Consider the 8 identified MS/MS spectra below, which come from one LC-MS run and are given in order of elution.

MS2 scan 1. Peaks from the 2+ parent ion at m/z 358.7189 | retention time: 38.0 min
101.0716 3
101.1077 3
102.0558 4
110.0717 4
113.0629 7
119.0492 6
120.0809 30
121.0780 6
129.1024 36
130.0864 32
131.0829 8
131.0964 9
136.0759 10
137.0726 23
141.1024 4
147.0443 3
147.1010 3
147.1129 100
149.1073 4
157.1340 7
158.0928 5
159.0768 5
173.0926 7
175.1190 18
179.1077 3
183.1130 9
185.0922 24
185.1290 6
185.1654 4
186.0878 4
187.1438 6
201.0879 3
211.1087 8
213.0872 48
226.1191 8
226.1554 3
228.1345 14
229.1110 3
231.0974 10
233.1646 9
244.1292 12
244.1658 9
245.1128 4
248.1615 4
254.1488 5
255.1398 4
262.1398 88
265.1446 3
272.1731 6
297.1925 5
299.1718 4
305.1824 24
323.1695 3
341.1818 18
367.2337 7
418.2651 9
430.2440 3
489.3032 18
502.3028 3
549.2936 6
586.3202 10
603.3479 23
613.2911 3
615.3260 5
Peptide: LNAIGTK
Assignment confidence: 99%
Elemental formula: C31H57N9O10
Cleavages seen: 6 of 6
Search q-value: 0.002
Peak annotations: 101.11 (immonium K); 129.10 (y(1)-H2O); 130.09 (y(1)-NH3); 147.11 (y(1)); 211.11 (b(2)-NH3); 228.13 (b(2)); 248.16 (y(2)); 299.17 (b(3)); 305.18 (y(3)); 418.27 (y(4)); 489.30 (y(5)); 586.32 (y(6)-NH3); 603.35 (y(6))

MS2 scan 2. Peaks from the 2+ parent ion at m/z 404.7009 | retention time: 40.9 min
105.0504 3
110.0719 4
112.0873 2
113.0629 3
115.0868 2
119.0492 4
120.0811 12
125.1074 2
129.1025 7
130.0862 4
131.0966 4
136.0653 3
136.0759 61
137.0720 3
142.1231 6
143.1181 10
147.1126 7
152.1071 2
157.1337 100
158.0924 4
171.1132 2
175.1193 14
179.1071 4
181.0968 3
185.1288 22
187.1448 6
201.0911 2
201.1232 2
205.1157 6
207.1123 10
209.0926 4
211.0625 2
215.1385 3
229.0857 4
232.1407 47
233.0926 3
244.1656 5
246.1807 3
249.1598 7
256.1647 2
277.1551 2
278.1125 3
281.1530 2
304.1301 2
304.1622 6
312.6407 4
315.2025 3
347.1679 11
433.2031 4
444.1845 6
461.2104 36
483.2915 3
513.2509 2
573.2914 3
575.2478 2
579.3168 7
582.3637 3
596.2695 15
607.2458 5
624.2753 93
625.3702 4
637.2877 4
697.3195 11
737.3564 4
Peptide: ALYNDGR
Assignment confidence: 99%
Elemental formula: C34H53N11O12
Cleavages seen: 6 of 6
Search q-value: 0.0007
Protein: Plastocyanin-like domain-containing protein (LOC112273318, A0A2K1IW34)
Protein positions: 241-247
Peak annotations: 112.09 (immonium R-NH3); 136.08 (immonium Y); 157.13 (a(2)); 158.09 (y(1)-NH3); 175.12 (y(1)); 185.13 (b(2)); 232.14 (y(2)); 249.16 (internal LY-CO); 277.16 (internal LY); 278.11 (internal YN); 304.13 (y(5)-NH3 2+); 312.64 (y(5) 2+); 347.17 (y(3)); 444.18 (y(4)-NH3); 461.21 (y(4)); 607.25 (y(5)-NH3); 624.28 (y(5)); 737.36 (y(6))

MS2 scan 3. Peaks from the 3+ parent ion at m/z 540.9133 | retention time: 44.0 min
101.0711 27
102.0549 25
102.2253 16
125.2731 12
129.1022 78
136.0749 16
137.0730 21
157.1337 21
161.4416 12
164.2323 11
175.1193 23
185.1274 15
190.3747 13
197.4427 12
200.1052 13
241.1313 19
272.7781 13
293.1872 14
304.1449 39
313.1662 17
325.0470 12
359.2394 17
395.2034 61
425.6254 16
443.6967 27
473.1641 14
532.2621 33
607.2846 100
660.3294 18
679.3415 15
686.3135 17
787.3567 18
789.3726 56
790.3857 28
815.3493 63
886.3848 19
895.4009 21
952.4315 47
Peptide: TRPSEDEAQPDYGR
Assignment confidence: 90%
Elemental formula: C66H101N21O27
Cleavages seen: 6 of 13
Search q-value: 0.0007
Protein: Uncharacterized protein (LOC112292478, A0A2K1JBL5)
Protein positions: 90-103
Peak annotations: 101.07 (immonium Q); 102.05 (immonium E); 136.07 (immonium Y); 175.12 (y(1)); 241.13 (b(2)-NH3); 304.14 (y(5) 2+); 395.20 (y(3)); 443.70 (b(8) 2+); 607.28 (y(5)); 686.31 (b(6)); 787.36 (a(7)); 815.35 (b(7)); 886.38 (b(8))

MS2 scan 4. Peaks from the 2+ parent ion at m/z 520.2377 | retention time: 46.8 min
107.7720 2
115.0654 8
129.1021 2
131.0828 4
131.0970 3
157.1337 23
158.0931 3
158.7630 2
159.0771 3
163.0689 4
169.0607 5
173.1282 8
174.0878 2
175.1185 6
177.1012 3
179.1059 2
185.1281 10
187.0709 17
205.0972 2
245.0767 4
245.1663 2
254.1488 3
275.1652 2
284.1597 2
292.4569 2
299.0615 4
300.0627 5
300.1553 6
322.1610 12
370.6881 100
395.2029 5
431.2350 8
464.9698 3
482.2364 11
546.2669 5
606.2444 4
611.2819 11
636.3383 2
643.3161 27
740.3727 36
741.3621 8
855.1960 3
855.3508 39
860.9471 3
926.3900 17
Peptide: LADEESGYR
Assignment confidence: 99%
Elemental formula: C43H66N12O18
Cleavages seen: 7 of 8
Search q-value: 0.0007
Protein: Uncharacterized protein (LOC112292478, A0A2K1JBL5)
Protein positions: 34-42
Peak annotations: 157.13 (a(2)); 158.09 (y(1)-NH3); 175.12 (y(1)); 185.13 (b(2)); 300.16 (b(3)); 395.20 (y(3)); 482.24 (y(4)); 611.28 (y(5)); 855.35 (y(7)); 926.39 (y(8))
Probably mixed in: EGIPPDQQR (2+), giving 187.07 (b(2)); 431.24 (y(3)); 546.27 (y(4)); 643.32 (y(5)); 740.37 (y(6))

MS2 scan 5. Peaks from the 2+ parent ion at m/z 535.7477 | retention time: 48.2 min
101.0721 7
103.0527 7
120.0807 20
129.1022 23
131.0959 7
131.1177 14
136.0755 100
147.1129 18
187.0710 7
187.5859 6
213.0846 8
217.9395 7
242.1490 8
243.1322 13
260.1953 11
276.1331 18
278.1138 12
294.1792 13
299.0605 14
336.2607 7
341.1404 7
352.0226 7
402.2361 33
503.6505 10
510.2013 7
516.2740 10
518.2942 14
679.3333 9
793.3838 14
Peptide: GGYNYNPGTK
Assignment confidence: 99%
Elemental formula: C47H67N13O16
Cleavages seen: 5 of 9
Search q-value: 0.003
Protein: Uncharacterized protein (LOC112293464, A9U0G9)
Protein positions: 98-107
Peak annotations: 129.10 (y(1)-H2O); 136.08 (immonium Y); 147.11 (y(1)); 278.11 (b(3)); 402.24 (y(4)); 516.27 (y(5)); 679.33 (y(6)); 793.38 (y(7))

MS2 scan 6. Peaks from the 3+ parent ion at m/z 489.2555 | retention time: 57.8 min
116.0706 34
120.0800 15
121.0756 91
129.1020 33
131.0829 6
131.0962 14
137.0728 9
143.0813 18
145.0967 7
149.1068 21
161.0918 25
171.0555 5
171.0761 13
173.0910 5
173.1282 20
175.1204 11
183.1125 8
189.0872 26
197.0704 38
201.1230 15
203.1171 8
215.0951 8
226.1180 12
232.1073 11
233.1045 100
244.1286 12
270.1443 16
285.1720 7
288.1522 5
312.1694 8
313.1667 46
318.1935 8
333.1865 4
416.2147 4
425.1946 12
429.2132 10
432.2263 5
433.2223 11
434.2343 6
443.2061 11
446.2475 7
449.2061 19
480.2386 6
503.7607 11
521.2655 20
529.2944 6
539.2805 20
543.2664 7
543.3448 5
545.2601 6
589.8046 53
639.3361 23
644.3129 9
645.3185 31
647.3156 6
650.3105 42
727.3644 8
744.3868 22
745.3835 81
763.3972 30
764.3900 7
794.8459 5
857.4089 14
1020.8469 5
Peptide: STVTADKLESTASR
Assignment confidence: 99%
Elemental formula: C59H104N18O25
Cleavages seen: 11 of 13
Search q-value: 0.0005
Protein: 60S ribosomal protein L27 (LOC112292067, A9SIT7)
Protein positions: 93-106
Peak annotations: 161.09 (a(2)); 171.08 (b(2)-H2O); 175.12 (y(1)); 189.09 (b(2)); 270.14 (b(3)-H2O); 288.15 (b(3)); 333.19 (y(3)); 416.21 (internal TADK); 434.23 (y(4)); 446.25 (y(8) 2+); 503.76 (y(9) 2+); 521.27 (y(5)); 539.28 (y(10) 2+); 589.80 (y(11) 2+); 639.34 (y(12) 2+); 650.31 (y(6)); 745.38 (y(7)-H2O); 763.40 (y(7))

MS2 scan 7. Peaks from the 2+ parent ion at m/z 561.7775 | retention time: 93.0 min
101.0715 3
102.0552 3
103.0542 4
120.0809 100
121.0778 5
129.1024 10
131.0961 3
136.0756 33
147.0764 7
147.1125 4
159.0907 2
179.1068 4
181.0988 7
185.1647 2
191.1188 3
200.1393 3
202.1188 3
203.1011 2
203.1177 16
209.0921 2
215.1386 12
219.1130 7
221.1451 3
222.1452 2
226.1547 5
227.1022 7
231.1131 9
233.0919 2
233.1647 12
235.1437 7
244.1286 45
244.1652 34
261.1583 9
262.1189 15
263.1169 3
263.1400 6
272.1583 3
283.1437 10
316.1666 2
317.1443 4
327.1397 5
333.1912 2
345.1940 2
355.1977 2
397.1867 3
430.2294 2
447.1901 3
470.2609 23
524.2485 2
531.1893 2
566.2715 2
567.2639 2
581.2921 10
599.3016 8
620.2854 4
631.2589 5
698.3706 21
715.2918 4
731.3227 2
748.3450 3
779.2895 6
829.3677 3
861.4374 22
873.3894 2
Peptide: GGFYVEPEPK
Assignment confidence: 99%
Elemental formula: C53H75N11O16
Cleavages seen: 6 of 9
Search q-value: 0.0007
Peak annotations: 102.06 (immonium E); 120.08 (immonium F); 129.10 (y(1)-H2O); 136.08 (immonium Y); 147.11 (y(1)); 209.09 (internal EP-H2O); 226.15 (y(2)-H2O); 227.10 (internal EP); 235.14 (internal YV-CO); 244.17 (y(2)); 262.12 (b(3)); 263.14 (internal YV); 355.20 (y(3)-H2O); 470.26 (y(4)); 524.25 (b(5)); 581.29 (y(5)-H2O); 599.30 (y(5)); 698.37 (y(6)); 861.44 (y(7))

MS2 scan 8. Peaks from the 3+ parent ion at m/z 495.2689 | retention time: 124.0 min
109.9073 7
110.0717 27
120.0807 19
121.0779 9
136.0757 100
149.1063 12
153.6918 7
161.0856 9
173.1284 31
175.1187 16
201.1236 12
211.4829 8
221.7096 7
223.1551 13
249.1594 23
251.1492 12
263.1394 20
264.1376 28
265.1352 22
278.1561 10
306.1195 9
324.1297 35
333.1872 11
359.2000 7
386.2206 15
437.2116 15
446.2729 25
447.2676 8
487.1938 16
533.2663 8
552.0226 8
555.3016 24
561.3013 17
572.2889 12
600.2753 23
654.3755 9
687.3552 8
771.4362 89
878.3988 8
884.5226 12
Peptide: IYGEHIPLDISAR
Assignment confidence: 99%
Elemental formula: C67H106N18O20
Cleavages seen: 6 of 12
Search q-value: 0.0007
Protein: NADP-dependent glyceraldehyde-3-phosphate dehydrogenase (LOC112284313, A9SS48)
Protein positions: 136-148
Peak annotations: 110.07 (immonium H); 136.08 (immonium Y); 173.13 (internal IS-CO); 175.12 (y(1)); 201.12 (internal IS); 223.16 (internal HI-CO); 249.16 (a(2)); 251.15 (internal HI); 306.12 (internal GEH-H2O); 324.13 (internal GEH); 333.19 (y(3)); 386.22 (y(7) 2+); 437.21 (internal GEHI); 446.27 (y(4)); 487.19 (internal YGEH); 561.30 (y(5)); 600.28 (b(5)); 771.44 (y(7)); 884.52 (y(8))

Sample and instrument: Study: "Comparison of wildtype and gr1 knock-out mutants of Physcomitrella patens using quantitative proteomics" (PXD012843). The sample derives from Physcomitrium patens. The study asks how loss of the plastid/mitochondrial glutathione reductase GR1 affects the moss proteome and redox balance. Wild-type background (redox sensor line) and gr1 knockout protonema were metabolically labelled with 15N and mixed, under low light or after 1 h of high light, with one label swap per light condition. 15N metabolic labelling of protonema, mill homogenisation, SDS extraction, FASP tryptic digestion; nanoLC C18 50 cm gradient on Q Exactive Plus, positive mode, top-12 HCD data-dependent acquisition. Sample conditions: material: protonema; treatment: high light; time: 1 h; mixed genotypes: wild type background (plastid roGFP2 sensor line) and gr1 knockout. Proteins were digested with trypsin. The spectra were recorded with HCD fragmentation.